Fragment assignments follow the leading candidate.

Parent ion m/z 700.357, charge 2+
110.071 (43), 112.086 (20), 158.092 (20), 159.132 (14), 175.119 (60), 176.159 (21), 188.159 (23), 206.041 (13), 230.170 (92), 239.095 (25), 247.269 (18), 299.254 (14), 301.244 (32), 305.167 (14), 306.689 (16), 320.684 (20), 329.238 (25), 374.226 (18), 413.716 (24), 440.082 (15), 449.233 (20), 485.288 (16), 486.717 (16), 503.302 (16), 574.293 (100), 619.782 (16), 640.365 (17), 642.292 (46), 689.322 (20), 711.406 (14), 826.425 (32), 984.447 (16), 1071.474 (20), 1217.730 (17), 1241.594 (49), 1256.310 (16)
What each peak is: 175.119 -> y1 +R; 574.293 -> y5; 689.322 -> y6 +N(+0.98); 984.447 -> y9 +SHA; 1071.474 -> y10 +S; 329.238 -> b1 +(+229.16)-V; 503.302 -> b3 +SS; 640.365 -> b4 +H; 826.425 -> b6 +AN(+0.98); 413.716 -> b6²⁺; 449.233 -> b7²⁺ +A; 158.092 -> y1-NH3; 485.288 -> b3-H2O; 301.244 -> a1; 110.071 -> immonium H; 112.086 -> immonium R-NH3; 230.170 -> cleaved tag
Proposed peptides: {"(+229.16)-VSSHAN(+0.98)AAQER": 0.90}
PTMs: a TMT 6/10/11-plex tag on the N-terminus and deamidation on N6 | Calculated mass: 1398.7054 Da | Explained intensity: 60% | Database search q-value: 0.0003 | Protein match: Caveolae-associated protein 3 (CAVIN3, Q969G5) | Protein positions: 88-98 | Observed mass: 1398.699 Da | Order taken from the database: A8-E10

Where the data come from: This one is from Homo sapiens. Experimental condition: strain: KKU-213; material: biliary tract cancer cells; extract: whole proteome. Proteins were cut into peptides with trypsin. MS instrument: Q Exactive.